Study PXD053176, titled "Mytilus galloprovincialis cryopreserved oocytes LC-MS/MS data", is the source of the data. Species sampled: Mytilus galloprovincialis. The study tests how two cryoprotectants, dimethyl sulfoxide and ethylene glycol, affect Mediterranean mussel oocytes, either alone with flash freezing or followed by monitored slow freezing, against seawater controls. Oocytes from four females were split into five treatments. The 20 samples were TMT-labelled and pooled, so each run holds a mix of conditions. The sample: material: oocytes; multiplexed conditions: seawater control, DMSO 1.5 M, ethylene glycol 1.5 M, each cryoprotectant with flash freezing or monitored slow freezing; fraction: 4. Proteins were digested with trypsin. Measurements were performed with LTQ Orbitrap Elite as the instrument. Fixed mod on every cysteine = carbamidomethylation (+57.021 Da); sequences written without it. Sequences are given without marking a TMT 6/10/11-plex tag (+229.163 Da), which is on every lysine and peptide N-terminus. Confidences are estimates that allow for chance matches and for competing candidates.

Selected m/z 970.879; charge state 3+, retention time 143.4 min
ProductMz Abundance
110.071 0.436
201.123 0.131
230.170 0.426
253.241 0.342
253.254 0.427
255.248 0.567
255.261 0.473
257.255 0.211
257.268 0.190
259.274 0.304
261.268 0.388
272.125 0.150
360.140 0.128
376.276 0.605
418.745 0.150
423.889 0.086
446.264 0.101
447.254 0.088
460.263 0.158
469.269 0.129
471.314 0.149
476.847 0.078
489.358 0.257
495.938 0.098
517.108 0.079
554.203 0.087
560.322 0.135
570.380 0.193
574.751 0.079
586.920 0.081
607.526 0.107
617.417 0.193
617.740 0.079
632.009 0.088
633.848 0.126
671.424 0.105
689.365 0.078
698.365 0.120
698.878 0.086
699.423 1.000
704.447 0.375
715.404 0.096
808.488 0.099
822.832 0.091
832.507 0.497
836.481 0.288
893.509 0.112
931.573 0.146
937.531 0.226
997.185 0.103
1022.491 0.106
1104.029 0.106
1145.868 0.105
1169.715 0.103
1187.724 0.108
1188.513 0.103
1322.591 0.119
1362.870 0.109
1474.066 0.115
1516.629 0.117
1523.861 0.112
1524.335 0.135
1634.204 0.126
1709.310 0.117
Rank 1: LQVEHTVTEEVTGVDLVQSQIK [almost certain, 99%]
Mods: only the fixed ones; Theoretical neutral mass: 2909.6115 Da; Matched intensity: 51%; Bond coverage: 13 of 21; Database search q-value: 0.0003; Protein match: Pyruvate carboxylase (MGAL_10B012216, A0A8B6G4A3); Residues the ladder does not order: L1-Q2, V7-E9, V11-L16
Matched peaks:
- 110.071: Imm-H
- 201.123: internal TV
- 230.170: tag ion
- 272.125: internal GVD
- 360.140: internal TEE
- 376.276: y1
- 418.745: b5++
- 460.263: b6-H2O++
- 469.269: b6++
- 471.314: b2
- 489.358: y2
- 560.322: b8-H2O++
- 570.380: b3
- 617.417: y3
- 633.848: b9++
- 671.424: a4
- 689.365: b10-H2O++
- 698.365: b10++
- 699.423: b4
- 704.447: y4
- 808.488: a5
- 832.507: y5
- 836.481: b5
- 931.573: y6
- 937.531: b6